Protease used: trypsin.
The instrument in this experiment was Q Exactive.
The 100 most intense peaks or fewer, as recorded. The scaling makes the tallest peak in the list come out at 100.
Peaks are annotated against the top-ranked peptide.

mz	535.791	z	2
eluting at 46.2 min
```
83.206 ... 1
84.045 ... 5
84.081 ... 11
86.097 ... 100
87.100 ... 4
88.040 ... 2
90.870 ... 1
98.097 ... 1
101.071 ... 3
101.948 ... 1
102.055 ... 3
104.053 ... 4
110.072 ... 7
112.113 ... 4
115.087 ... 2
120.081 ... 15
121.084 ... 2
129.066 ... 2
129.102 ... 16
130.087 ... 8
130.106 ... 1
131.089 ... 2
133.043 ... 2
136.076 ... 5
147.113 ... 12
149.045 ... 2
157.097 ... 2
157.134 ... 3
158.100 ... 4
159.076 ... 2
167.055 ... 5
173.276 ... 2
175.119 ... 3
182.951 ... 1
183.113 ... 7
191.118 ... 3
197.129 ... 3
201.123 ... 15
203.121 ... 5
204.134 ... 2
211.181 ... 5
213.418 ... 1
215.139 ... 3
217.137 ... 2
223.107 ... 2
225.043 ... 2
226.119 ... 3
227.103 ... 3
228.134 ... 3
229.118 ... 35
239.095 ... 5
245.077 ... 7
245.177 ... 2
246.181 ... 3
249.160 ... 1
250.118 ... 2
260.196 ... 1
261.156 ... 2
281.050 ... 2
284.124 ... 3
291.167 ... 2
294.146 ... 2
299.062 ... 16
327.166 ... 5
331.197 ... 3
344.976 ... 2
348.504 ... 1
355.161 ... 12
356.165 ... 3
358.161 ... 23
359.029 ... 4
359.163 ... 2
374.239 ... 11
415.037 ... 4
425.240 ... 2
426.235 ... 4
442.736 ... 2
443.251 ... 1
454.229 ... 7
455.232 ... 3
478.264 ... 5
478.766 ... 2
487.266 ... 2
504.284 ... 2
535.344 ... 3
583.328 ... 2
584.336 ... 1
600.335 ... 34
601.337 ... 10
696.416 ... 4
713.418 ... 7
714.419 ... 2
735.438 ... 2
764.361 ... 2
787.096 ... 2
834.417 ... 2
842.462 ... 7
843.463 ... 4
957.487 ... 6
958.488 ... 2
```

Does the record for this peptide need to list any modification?
No modifications to list.

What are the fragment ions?
84.045 = imm. E-H2O, 84.081 = imm. K-NH3, 86.097 = imm. L/I, 87.100 = imm. L/I isotope, 88.040 = imm. D, 101.071 = internal GA-CO, 102.055 = imm. E, 129.066 = internal GA, 129.102 = y1-H2O, 130.087 = y1-NH3, 130.106 = y1-H2O isotope, 131.089 = y1-NH3 isotope, 147.113 = y1, 201.123 = a2, 227.103 = internal PE, 228.134 = internal GAV, 229.118 = b2, 245.077 = internal DE, 246.181 = y2, 284.124 = internal PEG, 355.161 = internal PEGA, 356.165 = internal PEGA isotope, 358.161 = b3, 359.163 = b3 isotope, 374.239 = y4, 454.229 = internal PEGAV, 455.232 = internal PEGAV isotope, 600.335 = y6, 601.337 = y6 isotope, 713.418 = y7, 714.419 = y7 isotope, 842.462 = y8, 843.463 = y8 isotope, 957.487 = y9, 958.488 = y9 isotope

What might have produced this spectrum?
IDELPEGAVK
P(correct): 0.99

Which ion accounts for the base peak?
m/z 86.097: imm. L/I, the immonium ion of leucine or isoleucine.

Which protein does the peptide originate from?
PWWP domain-containing protein (LOC127357408, A0A8P4KNT8), residues 43 to 52 (other genes whose proteins hold it: 2).

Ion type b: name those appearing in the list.
b2 and b3.

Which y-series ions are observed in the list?
y1, y2, y4, y6, y7, y8 and y9.